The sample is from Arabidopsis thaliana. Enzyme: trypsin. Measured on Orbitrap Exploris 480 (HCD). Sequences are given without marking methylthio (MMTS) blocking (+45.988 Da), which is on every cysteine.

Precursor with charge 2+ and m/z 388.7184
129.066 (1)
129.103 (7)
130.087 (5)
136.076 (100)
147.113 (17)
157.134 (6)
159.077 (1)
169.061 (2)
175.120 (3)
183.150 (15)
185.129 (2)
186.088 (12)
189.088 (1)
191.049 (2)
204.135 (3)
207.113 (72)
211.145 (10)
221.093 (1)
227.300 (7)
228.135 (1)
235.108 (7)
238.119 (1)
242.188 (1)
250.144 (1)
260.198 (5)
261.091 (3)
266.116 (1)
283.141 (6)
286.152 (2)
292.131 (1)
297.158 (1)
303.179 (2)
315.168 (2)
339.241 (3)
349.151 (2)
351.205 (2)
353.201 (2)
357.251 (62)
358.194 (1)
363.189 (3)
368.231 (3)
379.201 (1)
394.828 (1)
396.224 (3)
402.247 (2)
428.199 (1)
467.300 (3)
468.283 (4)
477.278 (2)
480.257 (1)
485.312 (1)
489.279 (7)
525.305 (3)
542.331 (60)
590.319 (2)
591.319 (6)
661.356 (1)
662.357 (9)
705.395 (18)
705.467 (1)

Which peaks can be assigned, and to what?
  147.113 y1 +K
  260.198 y2 +I
  357.251 y3 +P
  485.312 y4 +Q
  542.331 y5 +G
  705.395 y6 +Y
  353.201 y6^2
  235.108 b2 +AY
  292.131 b3 +G
  129.103 y1-18
  130.087 y1-17
  242.188 y2-18
  339.241 y3-18
  467.300 y4-18
  468.283 y4-17
  525.305 y5-17
  207.113 a2
  183.150 int. PI-28
  186.088 int. GQ
  211.145 int. PI
  221.093 int. YG
  283.141 int. GQP
  349.151 int. YGQ
  396.224 int. GQPI
  136.076 Y immonium

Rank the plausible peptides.
AYGQPIK
Assignment confidence: almost certain, 99%

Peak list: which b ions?
b2 and b3.

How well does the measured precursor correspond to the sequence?
m/z calculated: 388.7187. Resulting error: -0.8 ppm.